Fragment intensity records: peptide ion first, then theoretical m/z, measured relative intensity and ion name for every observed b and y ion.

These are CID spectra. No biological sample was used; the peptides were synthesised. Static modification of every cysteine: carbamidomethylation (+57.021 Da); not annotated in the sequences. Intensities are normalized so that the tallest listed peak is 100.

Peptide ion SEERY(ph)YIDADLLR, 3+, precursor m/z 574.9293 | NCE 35
175.119	6	y1
201.147	2	y3²⁺
217.082	5	b2
258.661	2	y4²⁺
288.203	9	y2
294.179	1	y5²⁺
346.124	3	b3
351.693	6	y6²⁺
373.131	5	b5²⁺
401.287	13	y3
408.235	7	y7²⁺
454.663	38	b6²⁺
489.766	16	y8²⁺
502.226	19	b4
511.205	76	b7²⁺
516.314	38	y4
568.718	32	b8²⁺
587.351	32	y5
604.237	19	b9²⁺
661.750	13	b10²⁺
689.332	5	y10²⁺
702.378	100	y6
718.292	8	b11²⁺
745.255	15	b5
753.853	16	y11²⁺
774.835	9	b12²⁺
815.462	17	y7
818.374	5	y12²⁺
908.319	26	b6
978.525	2	y8
1021.403	8	b7

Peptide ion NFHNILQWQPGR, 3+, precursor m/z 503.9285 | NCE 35
229.130	4	y4²⁺
313.656	4	b5²⁺
322.169	17	y5²⁺
329.193	87	y3
370.198	15	b6²⁺
386.198	13	y6²⁺
434.227	61	b7²⁺
442.741	7	y7²⁺
457.252	24	y4
513.220	7	b4
527.267	28	b8²⁺
591.296	100	b9²⁺
626.305	13	b5
643.331	65	y5
698.368	2	y11²⁺
739.389	15	b6
771.390	20	y6
867.447	22	b7

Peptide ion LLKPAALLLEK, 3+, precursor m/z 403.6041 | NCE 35
147.113	4	y1
226.665	2	b4²⁺
227.175	17	b2
251.665	27	y4²⁺
262.184	3	b5²⁺
276.155	11	y2
297.702	20	b6²⁺
308.207	26	y5²⁺
343.726	4	y6²⁺
354.244	51	b7²⁺
355.270	6	b3
379.245	3	y7²⁺
389.239	100	y3
410.786	24	b8²⁺
427.771	2	y8²⁺
452.323	17	b4
467.328	10	b9²⁺
491.818	48	y9²⁺
502.324	95	y4
523.360	6	b5
531.850	5	b10²⁺
548.360	31	y10²⁺
594.397	61	b6
615.408	17	y5
686.445	2	y6
707.481	47	b7
820.565	4	b8
854.535	4	y8

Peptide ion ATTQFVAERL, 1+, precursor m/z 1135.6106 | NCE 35
488.283	4	y4
549.267	9	b5
587.351	9	y5
648.335	9	b6
734.420	9	y6
848.415	9	b8
862.478	9	y7
963.526	9	y8
1004.516	100	b9
1064.573	4	y9